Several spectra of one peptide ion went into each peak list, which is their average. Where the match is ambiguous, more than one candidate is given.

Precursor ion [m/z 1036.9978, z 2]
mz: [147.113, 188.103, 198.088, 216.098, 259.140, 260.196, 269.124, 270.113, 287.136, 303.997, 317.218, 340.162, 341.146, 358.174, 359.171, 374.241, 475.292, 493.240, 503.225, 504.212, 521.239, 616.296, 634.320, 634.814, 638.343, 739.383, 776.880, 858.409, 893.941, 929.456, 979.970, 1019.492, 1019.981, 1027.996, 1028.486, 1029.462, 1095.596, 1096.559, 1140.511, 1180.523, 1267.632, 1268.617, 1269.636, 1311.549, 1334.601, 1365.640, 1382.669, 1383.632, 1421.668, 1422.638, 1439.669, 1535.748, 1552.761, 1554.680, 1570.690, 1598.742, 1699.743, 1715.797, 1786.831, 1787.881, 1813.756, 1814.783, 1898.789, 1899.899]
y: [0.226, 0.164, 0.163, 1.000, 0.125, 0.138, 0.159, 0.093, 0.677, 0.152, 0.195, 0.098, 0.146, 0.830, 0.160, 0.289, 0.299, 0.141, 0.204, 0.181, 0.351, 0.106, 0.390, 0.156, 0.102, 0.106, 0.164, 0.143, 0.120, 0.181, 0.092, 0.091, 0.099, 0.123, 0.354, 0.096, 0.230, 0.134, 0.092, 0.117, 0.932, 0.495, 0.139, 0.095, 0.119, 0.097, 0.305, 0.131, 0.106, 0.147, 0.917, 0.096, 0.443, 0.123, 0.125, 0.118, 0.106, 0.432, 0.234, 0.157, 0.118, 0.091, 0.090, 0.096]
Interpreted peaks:
147.113	y1
188.103	a2
198.088	b2-H2O
216.098	b2
259.140	a3
260.196	y2
269.124	b3-H2O
270.113	b3-NH3
287.136	b3
317.218	y3
340.162	b4-H2O
341.146	b4-NH3
358.174	b4
359.171	b4 iso1
374.241	y4
475.292	y5
493.240	a5
503.225	b5-H2O
504.212	b5-NH3
521.239	b5
616.296	b6-H2O
634.320	b6
638.343	y6
739.383	y7
776.880	y15²⁺
858.409	y16²⁺
893.941	y17²⁺
929.456	y18²⁺
979.970	y19²⁺
1027.996	parent-H2O²⁺
1028.486	parent-NH3²⁺
1095.596	y10
1267.632	y12
1268.617	y12 iso1
1269.636	y12 iso2
1334.601	b13
1365.640	y13-NH3
1382.669	y13
1421.668	y14-H2O
1422.638	y14-NH3
1439.669	y14
1535.748	y15-NH3
1552.761	y15
1598.742	b15
1699.743	b16
1715.797	y16
1786.831	y17
1813.756	b18
1814.783	b18 iso1
Leading candidate: NTAAYIGN[Deamidated]GDRAETYTGGLK
Assignment confidence: near certain
Lower-ranked matches: none
Calculated mass: 2071.9811 Da; Protein match: Outer membrane porin C (ompC, P06996); Protein's organism: Escherichia coli; Order not fixed by the main ion series: G9-D10, R11-E13

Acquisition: The sample under study is from Escherichia coli. The technique used to fragment the peptides was HCD.